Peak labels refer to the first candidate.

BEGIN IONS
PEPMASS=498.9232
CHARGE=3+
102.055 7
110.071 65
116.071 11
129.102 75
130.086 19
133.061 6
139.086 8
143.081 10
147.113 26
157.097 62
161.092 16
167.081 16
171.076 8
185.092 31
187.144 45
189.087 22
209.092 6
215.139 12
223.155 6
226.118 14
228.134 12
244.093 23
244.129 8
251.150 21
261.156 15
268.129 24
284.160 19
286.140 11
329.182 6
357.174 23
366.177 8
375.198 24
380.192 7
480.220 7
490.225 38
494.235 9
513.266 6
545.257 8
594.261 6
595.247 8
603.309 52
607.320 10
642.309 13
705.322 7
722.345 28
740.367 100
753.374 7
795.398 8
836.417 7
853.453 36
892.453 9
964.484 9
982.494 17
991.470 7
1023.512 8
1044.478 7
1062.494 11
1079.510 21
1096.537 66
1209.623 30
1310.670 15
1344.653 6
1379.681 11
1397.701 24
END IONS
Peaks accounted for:
147.113 → y1 +K
261.156 → y2 +N
375.198 → y3 +N
490.225 → y4 +D
603.309 → y5 +L
740.367 → y6 +H
853.453 → y7 +L
982.494 → y8 +E
1096.537 → y9 +N
1209.623 → y10 +L
1310.670 → y11 +T
1397.701 → y12 +S
185.092 → b2 +PS
286.140 → b3 +T
513.266 → b5 +LN
642.309 → b6 +E
892.453 → b8 +LH
129.102 → y1-H2O
130.086 → y1-NH3
244.129 → y2-NH3
964.484 → y8-H2O
1079.510 → y9-NH3
1379.681 → y12-H2O
167.081 → b2-H2O
268.129 → b3-H2O
157.097 → a2
161.092 → ST-CO internal
171.076 → ST-H2O internal
187.144 → TL-CO internal
189.087 → ST internal
215.139 → TL internal
223.155 → LH-CO internal
228.134 → LN internal
244.093 → NE internal
251.150 → LH internal
329.182 → TLN internal
357.174 → LNE internal
366.177 → HLD internal
380.192 → ELH internal
480.220 → HLDN internal
494.235 → NELH internal
102.055 → imm. E
110.071 → imm. H
Candidate: PSTLNELHLDNNK (firm, 99%)
Modifications: none; Formula: C63H103N19O23; Calculated mass: 1493.7474 Da; Precursor mass error: +0.2 ppm; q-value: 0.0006; Protein match: Biglycan (bgn, Q9IB75); Residues: 228-240; Observed mass: 1493.748 Da; Order not fixed by the main ion series: none

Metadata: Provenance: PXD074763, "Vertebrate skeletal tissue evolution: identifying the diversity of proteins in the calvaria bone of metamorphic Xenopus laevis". The origin of the sample is Xenopus laevis. The sample: material: calvaria bone (frontoparietal); time: stage NF60 (metamorphic tadpole). Digestion protease: trypsin. Acquisition instrument: Q Exactive HF-X. Note that fragments of known charge are reported as if singly charged.